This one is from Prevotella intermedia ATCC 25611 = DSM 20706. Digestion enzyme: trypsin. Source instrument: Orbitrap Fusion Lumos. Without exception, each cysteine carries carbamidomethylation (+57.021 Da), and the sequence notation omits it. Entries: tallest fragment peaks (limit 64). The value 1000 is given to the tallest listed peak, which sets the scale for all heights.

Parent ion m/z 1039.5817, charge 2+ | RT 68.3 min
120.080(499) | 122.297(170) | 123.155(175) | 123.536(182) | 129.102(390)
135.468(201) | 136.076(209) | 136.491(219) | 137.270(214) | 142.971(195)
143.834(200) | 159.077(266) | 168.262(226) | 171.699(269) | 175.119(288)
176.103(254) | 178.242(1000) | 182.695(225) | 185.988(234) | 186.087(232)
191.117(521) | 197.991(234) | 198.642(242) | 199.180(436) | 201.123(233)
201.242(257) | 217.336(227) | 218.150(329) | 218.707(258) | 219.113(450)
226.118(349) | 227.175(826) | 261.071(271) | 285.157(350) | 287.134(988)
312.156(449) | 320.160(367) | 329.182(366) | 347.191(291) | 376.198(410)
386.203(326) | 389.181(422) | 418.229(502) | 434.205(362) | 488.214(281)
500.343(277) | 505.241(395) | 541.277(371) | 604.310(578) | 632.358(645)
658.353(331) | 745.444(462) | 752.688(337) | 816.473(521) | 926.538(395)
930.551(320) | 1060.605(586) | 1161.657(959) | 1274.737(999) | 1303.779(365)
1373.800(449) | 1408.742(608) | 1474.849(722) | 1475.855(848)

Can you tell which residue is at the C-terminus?
Residue: lysine (K).

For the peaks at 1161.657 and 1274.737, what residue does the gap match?
Gap of 113.080 observed, consistent with residue mass 113.084 for leucine or isoleucine (L/I).

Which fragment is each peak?
218.150 = y2; 347.191 = y3; 418.229 = y4; 632.358 = y6; 745.444 = y7; 816.473 = y8; 1060.605 = y10; 1161.657 = y11; 1274.737 = y12; 1373.800 = y13; 1474.849 = y14; 219.113 = b2; 320.160 = b3; 505.241 = b5; 604.310 = b6; 129.102 = y1-H2O; 201.123 = y2-NH3; 329.182 = y3-H2O; 488.214 = b5-NH3; 191.117 = a2; 285.157 = internal-GQV; 287.134 = internal-TGQ; 386.203 = internal-TGQV; 434.205 = internal-FTGQ; 120.080 = imm F; 1475.855 = y14 M+1

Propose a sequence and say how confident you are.
AFTGQVTVLTMLALTLAEAK - firm, 99%